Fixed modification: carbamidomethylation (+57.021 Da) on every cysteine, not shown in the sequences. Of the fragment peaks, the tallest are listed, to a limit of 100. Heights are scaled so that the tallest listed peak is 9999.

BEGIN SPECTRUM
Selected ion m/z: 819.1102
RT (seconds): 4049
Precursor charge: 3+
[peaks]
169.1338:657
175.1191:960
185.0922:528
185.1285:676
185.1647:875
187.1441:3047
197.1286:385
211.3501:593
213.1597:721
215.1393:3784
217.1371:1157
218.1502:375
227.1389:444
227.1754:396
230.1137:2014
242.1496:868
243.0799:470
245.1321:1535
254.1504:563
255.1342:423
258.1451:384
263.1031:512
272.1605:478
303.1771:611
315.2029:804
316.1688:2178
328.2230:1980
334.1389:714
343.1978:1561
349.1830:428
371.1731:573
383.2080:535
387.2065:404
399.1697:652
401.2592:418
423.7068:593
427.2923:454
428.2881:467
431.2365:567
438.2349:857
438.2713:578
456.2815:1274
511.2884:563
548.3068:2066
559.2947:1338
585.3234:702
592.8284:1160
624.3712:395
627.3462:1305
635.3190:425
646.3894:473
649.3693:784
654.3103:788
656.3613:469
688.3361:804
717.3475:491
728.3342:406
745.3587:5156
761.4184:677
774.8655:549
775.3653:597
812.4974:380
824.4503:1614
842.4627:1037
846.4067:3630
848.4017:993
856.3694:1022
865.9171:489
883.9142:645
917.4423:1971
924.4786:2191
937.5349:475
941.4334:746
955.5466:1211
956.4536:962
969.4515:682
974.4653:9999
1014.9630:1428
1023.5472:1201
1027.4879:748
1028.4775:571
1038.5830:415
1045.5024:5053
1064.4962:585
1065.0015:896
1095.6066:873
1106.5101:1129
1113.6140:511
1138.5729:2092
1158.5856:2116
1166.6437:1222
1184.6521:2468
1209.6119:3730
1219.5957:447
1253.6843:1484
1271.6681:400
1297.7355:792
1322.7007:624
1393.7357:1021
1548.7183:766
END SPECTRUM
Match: TGALLEASVLTGAILAGATGEQQQR
ID confidence: near certain, 99%
Modifications: none
Monoisotopic mass: 2454.3078 Da
Precursor error: +0.4 ppm
Share of listed intensity explained: 58%
Bond coverage: 20 of 24
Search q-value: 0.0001
Protein match: dimethylallyltranstransferase (crtE, P72683)
Protein positions: 189-213
Species: Synechocystis sp.
Observed mass: 2454.309 Da
Order not shown by the fragments: T1-A3, S8-V9, T11-G12
Identified fragments: 175.1191 -> y1 +R, 303.1771 -> y2 +Q, 431.2365 -> y3 +Q, 559.2947 -> y4 +Q, 688.3361 -> y5 +E, 745.3587 -> y6 +G, 846.4067 -> y7 +T, 423.7068 -> y7++, 917.4423 -> y8 +A, 974.4653 -> y9 +G, 1045.5024 -> y10 +A, 1158.5856 -> y11 +L, 1271.6681 -> y12 +I, 230.1137 -> b3 +TGA, 343.1978 -> b4 +L, 456.2815 -> b5 +L, 585.3234 -> b6 +E, 656.3613 -> b7 +A, 842.4627 -> b9 +SV, 955.5466 -> b10 +L, 1113.6140 -> b12 +TG, 1184.6521 -> b13 +A, 1297.7355 -> b14 +I, 728.3342 -> y6-NH3, 956.4536 -> y9-H2O, 1027.4879 -> y10-H2O, 1028.4775 -> y10-NH3, 438.2713 -> b5-H2O, 824.4503 -> b9-H2O, 937.5349 -> b10-H2O, 1038.5830 -> b11-H2O, 1095.6066 -> b12-H2O, 1166.6437 -> b13-H2O, 315.2029 -> a4, 428.2881 -> a5, 185.1285 -> int. AL, 185.1647 -> int. VL-CO, 187.1441 -> int. LT-CO, 197.1286 -> int. LT-H2O, 213.1597 -> int. VL, 215.1393 -> int. LT, 227.1754 -> int. LL, 242.1496 -> int. GAL, 254.1504 -> int. LTG-H2O, 258.1451 -> int. ASV, 272.1605 -> int. LTG

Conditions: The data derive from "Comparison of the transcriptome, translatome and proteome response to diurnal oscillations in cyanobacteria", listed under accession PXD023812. The sample was taken from Synechocystis sp. PCC 6803 substr. GT-I. Sample conditions: strain: PCC 6803 substrain GT-I; material: cells; medium: BG-11; setting: turbidostat photobioreactor, artificial day-night light regime, 7% CO2. Digestion enzyme: trypsin. The fragmentation method was HCD, and the measurements were made on Q Exactive HF.